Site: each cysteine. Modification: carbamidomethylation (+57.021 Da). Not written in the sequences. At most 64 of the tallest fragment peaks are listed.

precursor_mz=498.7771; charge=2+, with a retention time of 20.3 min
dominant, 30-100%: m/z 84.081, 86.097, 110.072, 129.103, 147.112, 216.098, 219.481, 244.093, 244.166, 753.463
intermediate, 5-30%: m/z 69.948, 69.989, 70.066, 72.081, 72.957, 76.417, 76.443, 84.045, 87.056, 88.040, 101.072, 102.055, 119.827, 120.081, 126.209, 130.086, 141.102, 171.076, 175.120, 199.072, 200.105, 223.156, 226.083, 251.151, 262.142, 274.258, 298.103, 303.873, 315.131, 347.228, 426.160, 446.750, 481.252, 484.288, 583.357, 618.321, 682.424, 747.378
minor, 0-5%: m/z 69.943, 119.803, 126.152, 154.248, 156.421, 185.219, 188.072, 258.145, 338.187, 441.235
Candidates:
1. NEAVVHTVK (99%)
Mods: none
Calculated monoisotopic mass: 995.5400 Da
Bonds covered: 6 of 8
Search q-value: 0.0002
Protein: Hemolectin (Hml, Q9U5D0)
Position in protein: 3348-3356
Ions assigned:
mz,ion
110.072,H immonium
129.103,y1-H2O
244.093,b2
147.112,y1
216.098,a2
84.081,K-NH3 immonium
753.463,y7
315.131,b3
130.086,y1-NH3
72.081,V immonium
583.357,y5
484.288,y4
682.424,y6
102.055,E immonium
87.056,a1
226.083,b2-H2O
347.228,y3
84.045,E-H2O immonium
298.103,b3-NH3

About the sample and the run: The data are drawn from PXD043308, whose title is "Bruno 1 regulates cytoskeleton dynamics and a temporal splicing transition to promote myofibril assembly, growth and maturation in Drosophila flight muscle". Derived from Drosophila melanogaster. Enzymatic digestion was performed using trypsin. Acquired on Q Exactive HF with HCD.